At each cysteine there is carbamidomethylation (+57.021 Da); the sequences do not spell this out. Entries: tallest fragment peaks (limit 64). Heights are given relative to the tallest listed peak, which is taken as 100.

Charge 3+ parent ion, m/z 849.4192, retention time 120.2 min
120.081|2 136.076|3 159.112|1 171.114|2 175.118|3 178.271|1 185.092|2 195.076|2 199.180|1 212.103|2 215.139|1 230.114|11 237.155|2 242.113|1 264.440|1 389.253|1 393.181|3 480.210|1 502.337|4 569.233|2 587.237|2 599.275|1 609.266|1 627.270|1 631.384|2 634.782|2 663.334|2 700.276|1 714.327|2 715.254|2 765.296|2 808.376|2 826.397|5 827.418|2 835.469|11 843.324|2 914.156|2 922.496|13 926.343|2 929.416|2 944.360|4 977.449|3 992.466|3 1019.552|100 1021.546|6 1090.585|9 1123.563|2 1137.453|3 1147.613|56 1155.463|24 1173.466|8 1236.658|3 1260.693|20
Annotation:
m/z 175.12: y1 +R
m/z 389.25: y3 +TI
m/z 502.34: y4 +I
m/z 631.38: y5 +E
m/z 835.47: y7 +GF
m/z 922.50: y8 +S
m/z 1019.55: y9 +P
m/z 1090.59: y10 +A
m/z 1147.61: y11 +G
m/z 1260.69: y12 +L
m/z 230.11: b2 +TQ
m/z 393.18: b3 +Y
m/z 480.21: b4 +S
m/z 627.27: b5 +F
m/z 944.36: b8 +SDD
m/z 1173.47: b10 +QT
m/z 212.10: b2-H2O
m/z 609.27: b5-H2O
m/z 926.34: b8-H2O
m/z 1155.46: b10-H2O
m/z 171.11: int(LG)
m/z 185.09: int(PS)
m/z 215.14: int(TL)
m/z 242.11: int(PSG)
m/z 120.08: immonium F
m/z 136.08: immonium Y
Top hit: TQYSFSDDQTLLGAPSGFEITIR
Estimated confidence: 99%
Competing matches: none
Calculated monoisotopic mass: 2545.2336 Da | Error: +0.8 ppm | Intensity explained: 83% | Cleavages seen: 16 of 22

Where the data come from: This one is from Staphylococcus aureus. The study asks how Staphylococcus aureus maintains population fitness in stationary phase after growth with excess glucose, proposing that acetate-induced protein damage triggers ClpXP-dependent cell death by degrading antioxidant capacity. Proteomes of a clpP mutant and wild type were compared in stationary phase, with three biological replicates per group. Proteolysis was carried out with trypsin. Which instrument? Orbitrap Fusion Lumos.